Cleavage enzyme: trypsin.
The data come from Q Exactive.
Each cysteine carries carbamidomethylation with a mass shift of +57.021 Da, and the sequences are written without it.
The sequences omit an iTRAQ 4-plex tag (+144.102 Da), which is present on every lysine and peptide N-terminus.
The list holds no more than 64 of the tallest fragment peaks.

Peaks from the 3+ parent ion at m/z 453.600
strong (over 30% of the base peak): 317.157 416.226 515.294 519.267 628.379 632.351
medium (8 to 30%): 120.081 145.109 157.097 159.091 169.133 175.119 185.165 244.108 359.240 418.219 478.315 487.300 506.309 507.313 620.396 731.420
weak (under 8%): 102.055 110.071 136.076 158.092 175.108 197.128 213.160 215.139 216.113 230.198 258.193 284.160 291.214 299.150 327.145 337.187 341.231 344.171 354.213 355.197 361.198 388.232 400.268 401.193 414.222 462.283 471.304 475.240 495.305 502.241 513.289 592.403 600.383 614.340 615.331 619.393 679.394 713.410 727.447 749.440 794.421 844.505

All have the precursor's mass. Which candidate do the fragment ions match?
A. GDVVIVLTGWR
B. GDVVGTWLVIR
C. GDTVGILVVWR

A
Matching the b and y ions to the spectrum gives 12 for A, 5 for B and 4 for C.

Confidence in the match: 0.99
Identified fragments: 145.109: whole tag | 158.092: y1-NH3 | 159.091: imm. W | 175.119: y1 | 185.165: int VI-CO | 197.128: int LT-H2O | 213.160: int VI | 215.139: int LT | 216.113: int GW-CO | 244.108: int GW | 299.150: b2-H2O | 317.157: b2 | 344.171: y2-NH3 | 361.198: y2 | 388.232: a3 | 401.193: y3-NH3 | 416.226: b3 | 418.219: y3 | 487.300: a4 | 502.241: y4-NH3 | 515.294: b4 | 519.267: y4 | 600.383: a5 | 614.340: y5-H2O | 615.331: y5-NH3 | 628.379: b5 | 632.351: y5 | 713.410: y6-H2O | 727.447: b6 | 731.420: y6 | 844.505: y7